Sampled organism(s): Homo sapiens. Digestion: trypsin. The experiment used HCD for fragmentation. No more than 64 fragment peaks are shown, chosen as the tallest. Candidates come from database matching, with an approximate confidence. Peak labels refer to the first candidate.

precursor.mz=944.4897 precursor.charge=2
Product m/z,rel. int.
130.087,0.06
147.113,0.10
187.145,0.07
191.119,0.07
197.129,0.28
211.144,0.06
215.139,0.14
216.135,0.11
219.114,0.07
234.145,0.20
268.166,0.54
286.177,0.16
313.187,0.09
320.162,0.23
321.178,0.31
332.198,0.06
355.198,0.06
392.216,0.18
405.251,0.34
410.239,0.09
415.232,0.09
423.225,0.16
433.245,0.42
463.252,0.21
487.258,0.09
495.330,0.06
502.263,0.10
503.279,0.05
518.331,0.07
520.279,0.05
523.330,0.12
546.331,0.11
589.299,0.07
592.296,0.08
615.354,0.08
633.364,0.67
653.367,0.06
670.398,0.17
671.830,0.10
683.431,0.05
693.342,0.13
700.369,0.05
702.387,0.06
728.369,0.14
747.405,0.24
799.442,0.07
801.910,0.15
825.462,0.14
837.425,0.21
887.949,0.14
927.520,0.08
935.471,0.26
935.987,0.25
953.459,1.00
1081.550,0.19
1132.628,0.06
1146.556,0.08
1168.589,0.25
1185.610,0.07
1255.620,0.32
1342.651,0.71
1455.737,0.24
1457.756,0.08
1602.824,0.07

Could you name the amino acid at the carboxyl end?
Lysine [K].

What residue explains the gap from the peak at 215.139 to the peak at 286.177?
The gap comes to 71.038. The residue that fits is alanine (A), residue mass 71.037.

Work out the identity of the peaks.
y1 at 147.113 | y2 at 234.145 | y3 at 321.178 | y4 at 392.216 | y5 at 463.252 | y6 at 592.296 | y7 at 693.342 | y9 at 953.459 | y10 at 1081.550 | y11 at 1168.589 | y12 at 1255.620 | y13 at 1342.651 | y13(2+) at 671.830 | y14 at 1455.737 | y14(2+) at 728.369 | y15(2+) at 801.910 | y16(2+) at 837.425 | y17(2+) at 887.949 | b2 at 215.139 | b3 at 286.177 | b4 at 433.245 | b5 at 546.331 | b6 at 633.364 | y1-NH3 at 130.087 | y2-H2O at 216.135 | b2-H2O at 197.129 | b3-H2O at 268.166 | b4-H2O at 415.232 | b6-H2O at 615.354 | b7-H2O at 702.387 | a2 at 187.145 | a4 at 405.251 | a5 at 518.331 | internal AF-CO at 191.119 | internal AF at 219.114 | internal SKP at 313.187 | internal TAF at 320.162 | internal AFL at 332.198

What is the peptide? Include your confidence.
1. ITAFLSSSKPYTEAASSK | 99%